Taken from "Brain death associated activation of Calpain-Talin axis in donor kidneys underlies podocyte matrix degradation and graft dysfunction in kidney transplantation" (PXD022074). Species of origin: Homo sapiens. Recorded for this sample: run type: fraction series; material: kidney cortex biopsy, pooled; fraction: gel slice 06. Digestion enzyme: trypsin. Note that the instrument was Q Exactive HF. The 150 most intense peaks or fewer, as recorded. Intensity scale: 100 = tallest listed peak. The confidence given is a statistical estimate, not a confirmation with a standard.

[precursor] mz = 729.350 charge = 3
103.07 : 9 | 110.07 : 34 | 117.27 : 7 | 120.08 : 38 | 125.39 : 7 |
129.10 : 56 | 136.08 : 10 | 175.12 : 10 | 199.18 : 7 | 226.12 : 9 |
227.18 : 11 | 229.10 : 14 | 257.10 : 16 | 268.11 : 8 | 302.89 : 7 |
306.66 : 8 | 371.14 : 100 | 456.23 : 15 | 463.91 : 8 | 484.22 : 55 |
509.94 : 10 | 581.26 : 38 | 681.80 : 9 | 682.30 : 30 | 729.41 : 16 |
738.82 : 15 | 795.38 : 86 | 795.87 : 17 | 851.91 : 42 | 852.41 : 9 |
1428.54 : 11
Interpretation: C[Pyro-carbamidomethyl]LNLILISDHGMEQGSC[Carbamidomethyl]KK (confidence 40%)
Measured neutral mass: 2185.028 Da
Explained peaks: y10(2+) at 581.26, y12(2+) +SD at 682.30, y13(2+) +I at 738.82, y14(2+) +L at 795.38, y15(2+) +I at 851.91, b2 +C[Pyro-carbamidomethyl]L at 257.10, b3 +N at 371.14, b4 +L at 484.22, y1-18 at 129.10, b14-17(2+) at 795.87, a2 at 229.10, a4 at 456.23, int(LI-28) at 199.18, int(LI) at 227.18, imm(H) at 110.07, y15(2+) 13C at 852.41